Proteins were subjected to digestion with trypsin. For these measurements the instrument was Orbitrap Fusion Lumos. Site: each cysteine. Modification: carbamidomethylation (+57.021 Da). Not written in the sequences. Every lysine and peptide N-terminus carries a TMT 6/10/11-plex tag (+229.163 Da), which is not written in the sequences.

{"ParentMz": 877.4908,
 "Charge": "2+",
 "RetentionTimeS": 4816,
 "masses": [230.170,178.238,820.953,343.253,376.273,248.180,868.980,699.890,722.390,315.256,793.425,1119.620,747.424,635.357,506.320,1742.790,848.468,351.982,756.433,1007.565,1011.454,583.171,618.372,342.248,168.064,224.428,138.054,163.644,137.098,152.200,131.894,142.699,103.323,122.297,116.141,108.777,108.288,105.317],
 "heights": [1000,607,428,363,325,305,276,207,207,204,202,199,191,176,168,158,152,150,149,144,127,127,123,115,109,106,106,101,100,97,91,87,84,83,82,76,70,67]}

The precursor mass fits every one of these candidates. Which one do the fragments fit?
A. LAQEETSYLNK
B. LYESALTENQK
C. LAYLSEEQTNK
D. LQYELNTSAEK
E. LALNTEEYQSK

Option B.

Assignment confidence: very strong, 99%
Fragment matches: {"376.273": "y1+", "618.372": "y3+", "747.424": "y4+", "848.468": "y5+", "1119.620": "y8+", "343.253": "b1+", "506.320": "b2+", "635.357": "b3+", "722.390": "b4+", "793.425": "b5+", "1007.565": "b7+", "315.256": "a1+", "868.980": "prec-NH3++", "230.170": "cleaved tag"}